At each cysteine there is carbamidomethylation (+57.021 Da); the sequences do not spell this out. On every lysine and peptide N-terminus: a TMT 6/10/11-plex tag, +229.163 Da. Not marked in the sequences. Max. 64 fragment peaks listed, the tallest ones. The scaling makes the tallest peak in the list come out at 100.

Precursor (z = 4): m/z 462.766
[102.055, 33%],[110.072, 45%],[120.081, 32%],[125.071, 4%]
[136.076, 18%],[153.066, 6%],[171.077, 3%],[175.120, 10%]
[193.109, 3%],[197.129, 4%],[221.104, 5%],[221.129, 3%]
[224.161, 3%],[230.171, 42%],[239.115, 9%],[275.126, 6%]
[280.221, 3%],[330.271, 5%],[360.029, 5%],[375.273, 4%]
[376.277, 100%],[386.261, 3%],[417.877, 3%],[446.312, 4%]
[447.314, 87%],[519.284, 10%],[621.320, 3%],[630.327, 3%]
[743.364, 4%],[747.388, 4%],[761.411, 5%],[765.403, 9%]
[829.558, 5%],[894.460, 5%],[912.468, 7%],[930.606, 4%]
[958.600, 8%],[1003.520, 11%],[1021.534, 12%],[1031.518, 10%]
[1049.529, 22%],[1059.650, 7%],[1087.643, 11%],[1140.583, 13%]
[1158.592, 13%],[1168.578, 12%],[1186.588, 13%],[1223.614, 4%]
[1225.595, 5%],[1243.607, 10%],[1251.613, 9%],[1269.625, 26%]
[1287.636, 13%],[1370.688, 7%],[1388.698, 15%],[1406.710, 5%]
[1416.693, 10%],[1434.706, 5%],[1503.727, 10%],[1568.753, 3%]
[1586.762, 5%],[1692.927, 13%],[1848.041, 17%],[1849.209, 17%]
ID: KLEEELEGMRR
Estimated confidence: 0.90
Modifications: only the fixed ones
Formula: C73[13C]8H140N20[15N]2O24S
Intensity explained: 20%
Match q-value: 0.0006
Source protein: Desmoplakin (DSP, P15924)
Residues: 1593-1603
Observed mass: 1847.035 Da
Order not fixed by the main ion series: K1-E3, L6-E7, G8-R10
Annotated peaks:
102.055  E immonium
175.120  y1
230.171  cleaved tag
519.284  y4
761.411  y6
829.558  b3
930.606  a4
958.600  b4
1059.650  a5
1087.643  b5
1243.607  y10-H2O
1848.041  parent

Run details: Sample organism: Homo sapiens. Conditions of this sample: strain: iPSC line with NKX2-1 GFP and SFTPC tdTomato reporters; material: iPSC-derived alveolar epithelial type 2 cells; genotype: doxycycline-inducible KRAS G12D in AAVS1; extract: whole proteome; tmt mix: doxycycline vs vehicle. Proteins were digested with trypsin. The measurements were made on Q Exactive HF-X. Processing: isotope clusters collapsed and converted to charge 1; other peaks left as measured.